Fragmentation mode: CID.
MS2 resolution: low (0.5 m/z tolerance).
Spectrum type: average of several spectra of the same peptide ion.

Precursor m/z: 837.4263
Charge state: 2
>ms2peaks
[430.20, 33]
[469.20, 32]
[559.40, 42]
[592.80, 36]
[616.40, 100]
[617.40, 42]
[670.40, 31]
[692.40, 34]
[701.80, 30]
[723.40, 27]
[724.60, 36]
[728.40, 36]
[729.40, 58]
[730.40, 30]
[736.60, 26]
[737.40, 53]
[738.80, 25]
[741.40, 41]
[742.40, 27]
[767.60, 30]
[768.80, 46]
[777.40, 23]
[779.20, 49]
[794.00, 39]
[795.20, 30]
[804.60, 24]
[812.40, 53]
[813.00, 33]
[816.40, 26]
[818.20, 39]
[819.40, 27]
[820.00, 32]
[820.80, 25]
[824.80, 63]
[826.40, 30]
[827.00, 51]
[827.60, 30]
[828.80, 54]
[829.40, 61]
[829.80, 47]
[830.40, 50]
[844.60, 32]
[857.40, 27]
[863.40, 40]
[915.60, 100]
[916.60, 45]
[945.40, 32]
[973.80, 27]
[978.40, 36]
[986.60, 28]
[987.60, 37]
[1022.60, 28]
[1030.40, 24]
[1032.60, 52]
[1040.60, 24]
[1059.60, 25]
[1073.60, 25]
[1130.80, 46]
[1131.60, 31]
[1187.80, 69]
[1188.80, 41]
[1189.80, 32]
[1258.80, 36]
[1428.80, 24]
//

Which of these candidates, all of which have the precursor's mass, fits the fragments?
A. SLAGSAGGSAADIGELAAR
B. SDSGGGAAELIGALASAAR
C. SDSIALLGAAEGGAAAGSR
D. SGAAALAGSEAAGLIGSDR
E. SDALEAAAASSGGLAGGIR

(A)
Match counts for b and y ions: 17 for A, 5 for B, 4 for C, 3 for D and 4 for E.

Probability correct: 99%
Labelled peaks: 430.20 = y4; 559.40 = y5 +E; 616.40 = y6 +G; 729.40 = y7 +I; 844.60 = y8 +D; 915.60 = y9 +A; 986.60 = y10 +A; 1073.60 = y11 +S; 1130.80 = y12 +G; 1187.80 = y13 +G; 1258.80 = y14 +A; 701.80 = y16²⁺ +GS; 737.40 = y17²⁺ +A; 794.00 = y18²⁺ +L; 945.40 = b12; 1428.80 = b17; 1040.60 = b13-H2O; 828.80 = precursor-H2O²⁺; 617.40 = y6 M+1; 730.40 = y7 M+1; 916.60 = y9 M+1; 1188.80 = y13 M+1